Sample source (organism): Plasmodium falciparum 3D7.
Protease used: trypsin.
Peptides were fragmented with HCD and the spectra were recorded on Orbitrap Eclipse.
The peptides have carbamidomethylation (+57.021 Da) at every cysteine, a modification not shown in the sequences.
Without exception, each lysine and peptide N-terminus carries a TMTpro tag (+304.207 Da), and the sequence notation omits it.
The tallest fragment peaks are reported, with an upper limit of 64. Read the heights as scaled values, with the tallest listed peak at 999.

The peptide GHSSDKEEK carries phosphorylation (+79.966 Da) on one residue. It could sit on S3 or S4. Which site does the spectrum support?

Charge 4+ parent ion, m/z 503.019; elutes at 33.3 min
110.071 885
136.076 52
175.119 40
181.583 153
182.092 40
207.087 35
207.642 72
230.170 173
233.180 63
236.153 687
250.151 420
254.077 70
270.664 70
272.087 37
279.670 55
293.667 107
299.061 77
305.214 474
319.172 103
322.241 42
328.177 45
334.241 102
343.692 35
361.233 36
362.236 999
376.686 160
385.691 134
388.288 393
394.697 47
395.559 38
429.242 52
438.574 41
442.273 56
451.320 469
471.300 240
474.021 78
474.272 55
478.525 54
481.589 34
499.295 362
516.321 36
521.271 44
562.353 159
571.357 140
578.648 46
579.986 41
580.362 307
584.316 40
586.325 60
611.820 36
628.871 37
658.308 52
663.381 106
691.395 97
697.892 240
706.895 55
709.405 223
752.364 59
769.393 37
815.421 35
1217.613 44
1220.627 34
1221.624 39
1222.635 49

The answer is S4, corresponding to GHSS[Phospho]DKEEK. The ion evidence from b3²⁺ at 293.667 and b3 at 586.325 matches a modified S4 and not a modification on S3.

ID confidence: almost certain, 99%
Identified fragments: 451.320 is y1; 580.362 is y2; 709.405 is y3; 571.357 is y4²⁺; 628.871 is y5²⁺; 362.236 is b1; 499.295 is b2; 250.151 is b2²⁺; 586.325 is b3; 293.667 is b3²⁺; 562.353 is y2-H2O; 691.395 is y3-H2O; 663.381 is y6-H3PO4²⁺; 706.895 is y7-H3PO4²⁺; 328.177 is b4-H3PO4²⁺; 385.691 is b5-H3PO4²⁺; 334.241 is a1; 471.300 is a2; 478.525 is parent-H3PO4⁴⁺; 110.071 is immonium H; 305.214 is cleaved tag